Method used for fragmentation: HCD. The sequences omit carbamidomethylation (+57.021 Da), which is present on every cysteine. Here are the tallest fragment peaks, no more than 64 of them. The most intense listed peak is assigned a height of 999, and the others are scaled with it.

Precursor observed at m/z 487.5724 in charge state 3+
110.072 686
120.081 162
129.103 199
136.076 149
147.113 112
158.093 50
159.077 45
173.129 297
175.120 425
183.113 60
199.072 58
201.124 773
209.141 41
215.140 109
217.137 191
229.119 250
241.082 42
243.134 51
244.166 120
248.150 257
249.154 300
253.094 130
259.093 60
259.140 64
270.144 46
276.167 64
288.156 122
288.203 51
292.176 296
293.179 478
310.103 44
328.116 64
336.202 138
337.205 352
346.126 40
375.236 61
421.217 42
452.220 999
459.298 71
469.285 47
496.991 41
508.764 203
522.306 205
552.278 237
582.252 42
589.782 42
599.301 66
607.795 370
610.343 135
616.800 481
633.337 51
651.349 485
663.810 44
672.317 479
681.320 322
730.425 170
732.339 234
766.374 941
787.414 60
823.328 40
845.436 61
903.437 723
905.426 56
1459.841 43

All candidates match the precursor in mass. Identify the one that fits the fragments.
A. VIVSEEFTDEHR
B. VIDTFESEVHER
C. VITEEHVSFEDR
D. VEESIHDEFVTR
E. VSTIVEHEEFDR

Candidate D.

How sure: 99%
What each peak is:
- y1, 175.120
- y2, 276.167
- y3, 375.236
- y4, 522.306
- y5, 651.349
- y6, 766.374
- y7, 903.437
- y7++, 452.220
- y8++, 508.764
- y9++, 552.278
- y10++, 616.800
- y11++, 681.320
- b2, 229.119
- y1-NH3, 158.093
- y2-NH3, 259.140
- y5-H2O, 633.337
- y10-H2O++, 607.795
- y11-H2O++, 672.317
- a2, 201.124
- internal EE-H2O, 241.082
- internal HD, 253.094
- internal EE, 259.093
- internal EES-H2O, 328.116
- internal EES, 346.126
- Imm-H, 110.072
- Imm-F, 120.081